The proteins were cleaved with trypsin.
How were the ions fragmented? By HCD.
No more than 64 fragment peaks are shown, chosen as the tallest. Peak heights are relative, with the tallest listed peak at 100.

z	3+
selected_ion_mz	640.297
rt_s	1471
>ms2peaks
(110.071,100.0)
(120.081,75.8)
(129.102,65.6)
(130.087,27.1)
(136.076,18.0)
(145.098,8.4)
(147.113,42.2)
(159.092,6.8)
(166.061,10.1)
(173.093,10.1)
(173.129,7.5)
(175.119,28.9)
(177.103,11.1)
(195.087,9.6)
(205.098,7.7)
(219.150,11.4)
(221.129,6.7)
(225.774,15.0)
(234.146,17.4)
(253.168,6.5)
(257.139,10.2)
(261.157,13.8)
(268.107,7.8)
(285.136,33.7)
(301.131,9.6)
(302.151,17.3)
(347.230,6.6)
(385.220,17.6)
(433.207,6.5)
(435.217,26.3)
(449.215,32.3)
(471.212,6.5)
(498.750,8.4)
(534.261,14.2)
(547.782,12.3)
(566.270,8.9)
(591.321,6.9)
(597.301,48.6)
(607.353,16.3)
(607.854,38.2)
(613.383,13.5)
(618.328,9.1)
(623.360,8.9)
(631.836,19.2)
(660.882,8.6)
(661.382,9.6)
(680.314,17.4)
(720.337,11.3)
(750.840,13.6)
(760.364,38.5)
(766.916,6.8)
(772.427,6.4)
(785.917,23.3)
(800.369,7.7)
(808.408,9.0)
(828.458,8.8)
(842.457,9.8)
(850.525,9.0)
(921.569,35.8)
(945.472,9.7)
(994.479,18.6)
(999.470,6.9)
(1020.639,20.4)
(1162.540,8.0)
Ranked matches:
1. ATFVGSGHYAAHWTGDNK, high
PTMs: none; Formula: C86H119N25O26; Backbone bonds with an ion: 10 of 17; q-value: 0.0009; Neutral mass: 1917.869 Da
Peak labels: 147.113 is y1+, 261.157 is y2+, 433.207 is y4+, 534.261 is y5+, 720.337 is y6+, 999.470 is y9+, 1162.540 is y10+, 750.840 is y14++, 800.369 is y15++, 173.093 is b2+, 129.102 is y1-H2O+, 130.087 is y1-NH3+, 302.151 is b3-H2O+, 145.098 is a2+, 110.071 is immonium H, 120.081 is immonium F, 136.076 is immonium Y, 159.092 is immonium W
Probably mixed in: IRDPDYHVALRPHLSK/3 at m/z 639.69, with 234.146 is y2+, 347.230 is y3+, 385.220 is b3+, 597.301 is b5+, 760.364 is b6+, 921.569 is y8+, 1020.639 is y9+